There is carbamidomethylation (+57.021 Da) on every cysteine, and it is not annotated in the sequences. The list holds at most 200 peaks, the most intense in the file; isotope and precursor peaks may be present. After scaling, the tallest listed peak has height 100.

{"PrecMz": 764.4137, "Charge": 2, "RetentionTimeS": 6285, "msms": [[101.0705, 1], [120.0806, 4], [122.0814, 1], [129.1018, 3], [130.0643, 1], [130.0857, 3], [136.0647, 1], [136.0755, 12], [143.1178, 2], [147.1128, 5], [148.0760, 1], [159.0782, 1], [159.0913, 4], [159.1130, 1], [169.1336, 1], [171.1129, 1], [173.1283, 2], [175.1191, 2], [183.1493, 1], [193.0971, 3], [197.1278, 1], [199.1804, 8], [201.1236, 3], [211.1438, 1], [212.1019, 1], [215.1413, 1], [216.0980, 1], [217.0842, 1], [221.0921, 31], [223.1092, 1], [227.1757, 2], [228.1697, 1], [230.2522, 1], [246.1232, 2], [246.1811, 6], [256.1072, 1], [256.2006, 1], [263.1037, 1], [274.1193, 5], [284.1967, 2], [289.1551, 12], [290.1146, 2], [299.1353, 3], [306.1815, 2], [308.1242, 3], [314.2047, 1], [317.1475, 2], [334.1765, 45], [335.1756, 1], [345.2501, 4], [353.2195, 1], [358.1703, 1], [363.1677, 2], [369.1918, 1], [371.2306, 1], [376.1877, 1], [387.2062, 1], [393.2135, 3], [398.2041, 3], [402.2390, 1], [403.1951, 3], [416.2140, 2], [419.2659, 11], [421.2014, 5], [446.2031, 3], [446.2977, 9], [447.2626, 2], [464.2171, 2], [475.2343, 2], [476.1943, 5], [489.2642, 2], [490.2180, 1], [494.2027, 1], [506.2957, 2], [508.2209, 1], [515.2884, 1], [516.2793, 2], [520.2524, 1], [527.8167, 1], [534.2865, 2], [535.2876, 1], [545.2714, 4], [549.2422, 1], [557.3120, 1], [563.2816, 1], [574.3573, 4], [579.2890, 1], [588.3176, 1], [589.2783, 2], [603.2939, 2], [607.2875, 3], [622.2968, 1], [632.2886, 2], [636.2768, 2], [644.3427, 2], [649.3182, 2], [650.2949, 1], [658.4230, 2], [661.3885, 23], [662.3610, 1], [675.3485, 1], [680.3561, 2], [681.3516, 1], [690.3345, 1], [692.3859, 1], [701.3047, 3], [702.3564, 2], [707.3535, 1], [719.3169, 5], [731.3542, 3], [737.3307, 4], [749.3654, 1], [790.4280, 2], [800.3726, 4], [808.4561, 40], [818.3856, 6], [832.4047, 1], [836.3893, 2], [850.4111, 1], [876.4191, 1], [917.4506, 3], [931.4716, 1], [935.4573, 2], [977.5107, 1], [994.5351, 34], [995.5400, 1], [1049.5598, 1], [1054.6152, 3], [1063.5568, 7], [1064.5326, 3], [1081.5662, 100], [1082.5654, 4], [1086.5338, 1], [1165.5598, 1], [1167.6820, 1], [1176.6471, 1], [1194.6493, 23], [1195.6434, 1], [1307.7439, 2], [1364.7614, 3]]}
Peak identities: 101.07 immonium Q, 120.08 immonium F, 129.10 y1-H2O, 130.09 y1-NH3, 136.08 immonium Y, 143.12 int. GL-CO, 147.11 y1, 159.09 immonium W, 171.11 int. GL, 173.13 int. IS-CO, 193.10 a2, 199.18 int. LI-CO, 201.12 int. IS, 216.10 int. SQ, 221.09 b2, 227.18 int. LI, 228.17 y2-H2O, 246.12 int. SW-CO, 246.18 y2, 256.11 int. SW-H2O, 274.12 int. SW, 284.20 int. GLI, 299.14 int. SQT-H2O, 306.18 a3, 317.15 int. SQT, 334.18 b3, 345.25 y3, 363.17 int. FSQ, 369.19 int. ISW-H2O, 371.23 int. GLIS, 387.21 int. ISW, 416.21 int. SQTV, 419.27 a4, 446.30 y4, 447.26 b4, 464.22 int. FSQT, 508.22 int. SWFS, 516.28 b5-H2O, 549.24 int. WFSQ, 574.36 y5, 661.39 y6, 702.36 b6-H2O, 808.46 y7, 977.51 y8-NH3, 994.54 y8, 995.54 y8 13C, 1063.56 y9-H2O, 1081.57 y9, 1082.57 y9 13C, 1165.56 b10-H2O, 1176.65 y10-H2O, 1194.65 y10, 1195.64 y10 13C, 1307.74 y11, 1364.76 y12
Proposed peptide: YGLISWFSQTVVK (prob. 99%)
Modifications: none | Theoretical neutral mass: 1526.8133 Da | Explained intensity: 73% | Bonds covered: 12 of 12 | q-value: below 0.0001 | Neutral mass: 1526.813 Da | Residues the ladder does not order: none

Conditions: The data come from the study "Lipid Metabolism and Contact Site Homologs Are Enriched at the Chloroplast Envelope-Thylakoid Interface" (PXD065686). The sample is from Lathyrus oleraceus. Sample conditions: material: chloroplast membrane fraction; extract: sucrose gradient membrane fraction, in-gel tryptic digest. Proteolysis was carried out with trypsin. The experiment used Orbitrap Eclipse as its mass spectrometer.